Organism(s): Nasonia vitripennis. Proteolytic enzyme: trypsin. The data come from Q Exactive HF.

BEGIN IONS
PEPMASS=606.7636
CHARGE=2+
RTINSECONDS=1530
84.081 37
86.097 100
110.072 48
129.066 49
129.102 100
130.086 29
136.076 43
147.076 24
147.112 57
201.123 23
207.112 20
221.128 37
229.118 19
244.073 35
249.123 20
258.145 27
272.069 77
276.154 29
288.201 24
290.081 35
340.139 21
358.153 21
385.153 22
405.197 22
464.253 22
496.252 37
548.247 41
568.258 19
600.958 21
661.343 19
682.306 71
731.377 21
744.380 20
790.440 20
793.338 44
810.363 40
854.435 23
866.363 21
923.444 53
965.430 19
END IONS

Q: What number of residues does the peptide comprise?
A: The peptide has 9 residues.

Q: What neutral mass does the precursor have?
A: 1211.513 Da, i.e. (m/z − 1.00728) × 2.

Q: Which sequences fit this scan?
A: EC(+57.02)LQNYEEK
Conf.: 99%
Alternatives: none close

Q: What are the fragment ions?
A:
86.097  imm(L/I)
129.102  y1-H2O
272.069  b2-H2O
682.306  y5
147.112  y1
923.444  y7
793.338  y6-NH3
136.076  imm(Y)
810.363  y6
84.081  imm(K-NH3)
290.081  b2
276.154  y2
130.086  y1-NH3
258.145  y2-H2O
385.153  b3-H2O
405.197  y3
568.258  y4